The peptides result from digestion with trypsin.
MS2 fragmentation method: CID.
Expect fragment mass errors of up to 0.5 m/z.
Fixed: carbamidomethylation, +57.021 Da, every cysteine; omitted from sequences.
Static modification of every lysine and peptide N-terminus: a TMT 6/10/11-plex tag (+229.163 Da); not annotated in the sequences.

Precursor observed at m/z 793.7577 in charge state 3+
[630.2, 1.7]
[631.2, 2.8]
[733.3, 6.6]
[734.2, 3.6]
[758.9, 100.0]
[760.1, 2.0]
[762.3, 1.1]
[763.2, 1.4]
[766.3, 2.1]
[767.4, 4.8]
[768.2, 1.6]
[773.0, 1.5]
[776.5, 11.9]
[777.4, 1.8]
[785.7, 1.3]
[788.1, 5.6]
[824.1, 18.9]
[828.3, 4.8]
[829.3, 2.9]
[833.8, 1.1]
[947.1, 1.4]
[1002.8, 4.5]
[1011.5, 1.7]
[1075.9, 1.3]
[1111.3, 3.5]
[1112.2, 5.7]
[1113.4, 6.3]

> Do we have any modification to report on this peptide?
No, there is none to report.

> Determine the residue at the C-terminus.
K, lysine.

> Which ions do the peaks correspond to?
733.3 (y4); 734.2 (y4 isotope); 766.3 (b9(2+)); 767.4 (y9-18(2+)); 776.5 (y9(2+)); 824.1 (b10(2+)); 828.3 (b5); 829.3 (b5 isotope)

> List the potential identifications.
EQLLDCKGEDGWNK, probability 99%

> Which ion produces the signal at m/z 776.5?
m/z 776.5 is assigned as y9(2+), that is, the last 9 residues (CKGEDGWNK), charge 2+.

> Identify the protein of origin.
E3 SUMO-protein ligase RanBP2 (Ranbp2, Q9ERU9), residues 136 to 149.

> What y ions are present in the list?
y4 and y9.